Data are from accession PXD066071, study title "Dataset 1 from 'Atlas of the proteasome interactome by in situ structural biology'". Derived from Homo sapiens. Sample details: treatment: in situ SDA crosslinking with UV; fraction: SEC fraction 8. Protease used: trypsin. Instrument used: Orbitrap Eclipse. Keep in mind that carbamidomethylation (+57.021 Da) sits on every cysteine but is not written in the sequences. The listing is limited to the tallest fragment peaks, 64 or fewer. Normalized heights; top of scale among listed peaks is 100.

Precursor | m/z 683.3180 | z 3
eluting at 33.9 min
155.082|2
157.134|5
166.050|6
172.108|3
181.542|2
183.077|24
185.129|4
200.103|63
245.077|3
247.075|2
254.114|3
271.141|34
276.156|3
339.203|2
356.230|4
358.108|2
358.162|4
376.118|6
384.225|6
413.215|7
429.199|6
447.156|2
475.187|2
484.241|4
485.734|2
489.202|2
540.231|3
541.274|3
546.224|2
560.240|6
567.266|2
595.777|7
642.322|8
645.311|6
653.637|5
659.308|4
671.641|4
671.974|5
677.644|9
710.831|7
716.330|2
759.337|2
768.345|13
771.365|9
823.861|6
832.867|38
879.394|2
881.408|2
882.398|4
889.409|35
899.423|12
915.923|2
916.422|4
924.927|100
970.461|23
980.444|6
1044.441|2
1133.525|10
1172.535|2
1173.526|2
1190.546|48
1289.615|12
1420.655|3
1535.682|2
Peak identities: 276.156 y2; 413.215 y3; 541.274 y4; 642.322 y5; 771.365 y6; 899.423 y7; 970.461 y8; 485.734 y8++; 1133.525 y9; 567.266 y9++; 1190.546 y10; 595.777 y10++; 1289.615 y11; 645.311 y11++; 1420.655 y12; 710.831 y12++; 1535.682 y13; 768.345 y13++; 832.867 y14++; 889.409 y15++; 924.927 y16++; 200.103 b2; 271.141 b3; 384.225 b4; 759.337 b7; 881.408 y7-H2O; 882.398 y7-NH3; 1172.535 y10-H2O; 1173.526 y10-NH3; 823.861 y14-H2O++; 915.923 y16-H2O++; 916.422 y16-NH3++; 980.444 y17-NH3++; 183.077 b2-NH3; 254.114 b3-NH3; 172.108 a2; 356.230 a4; 677.644 precursor-NH3+++; 157.134 int AI-CO; 185.129 int AI; 245.077 int ED; 247.075 int DM; 358.108 int EDM-H2O; 358.162 int IED; 376.118 int EDM; 429.199 int AIED; 475.187 int EDMV; 489.202 int IEDM
Hits: {"AQAIEDMVGYAQETQHEK": "near certain"}
Modified residues: none | Formula: C86H134N24O32S | Monoisotopic mass: 2046.9317 Da | Error: +0.2 ppm | Protein: 26S proteasome non-ATPase regulatory subunit 1 (PSMD1, Q99460) | Species: Homo sapiens | Neutral mass: 2046.932 Da